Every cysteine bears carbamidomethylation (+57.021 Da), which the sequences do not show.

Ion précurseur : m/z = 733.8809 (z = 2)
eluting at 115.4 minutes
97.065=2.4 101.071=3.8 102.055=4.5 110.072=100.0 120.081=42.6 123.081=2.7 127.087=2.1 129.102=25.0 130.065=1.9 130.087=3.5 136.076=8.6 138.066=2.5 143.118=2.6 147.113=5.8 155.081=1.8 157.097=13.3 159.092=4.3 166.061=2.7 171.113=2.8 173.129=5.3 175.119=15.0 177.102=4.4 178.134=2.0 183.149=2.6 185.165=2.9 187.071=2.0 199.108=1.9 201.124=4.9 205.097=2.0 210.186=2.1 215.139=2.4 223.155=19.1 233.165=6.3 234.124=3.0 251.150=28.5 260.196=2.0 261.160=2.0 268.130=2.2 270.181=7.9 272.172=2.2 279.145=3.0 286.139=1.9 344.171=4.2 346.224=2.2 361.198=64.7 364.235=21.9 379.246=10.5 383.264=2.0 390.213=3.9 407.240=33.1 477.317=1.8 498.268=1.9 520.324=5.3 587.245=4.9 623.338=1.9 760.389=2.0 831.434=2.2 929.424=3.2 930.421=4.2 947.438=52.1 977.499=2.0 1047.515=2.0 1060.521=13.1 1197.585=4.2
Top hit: (+43.01)-ILHLPTSWDWR
Estimated probability: 99%
Matched intensity: 73%
Neutral mass: 1465.747 Da
Residues whose order the peaks leave open: P5-D9
Peak annotations:
ion	m/z
Imm-H	110.072
a1	129.102
b1	157.097
Imm-W	159.092
int PT-CO	171.113
y1	175.119
int PT	199.108
int LH-CO	223.155
int LH	251.150
int PTS-H2O	268.130
b2	270.181
int PTS	286.139
y2-NH3	344.171
y2	361.198
int LHL	364.235
a3	379.246
b3	407.240
b4	520.324
int PTSWD	587.245
y7-H2O	929.424
y7	947.438
y8	1060.521
y9	1197.585

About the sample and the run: Sample source (organism): Homo sapiens. Digestion enzyme: trypsin. The method of fragmentation was HCD.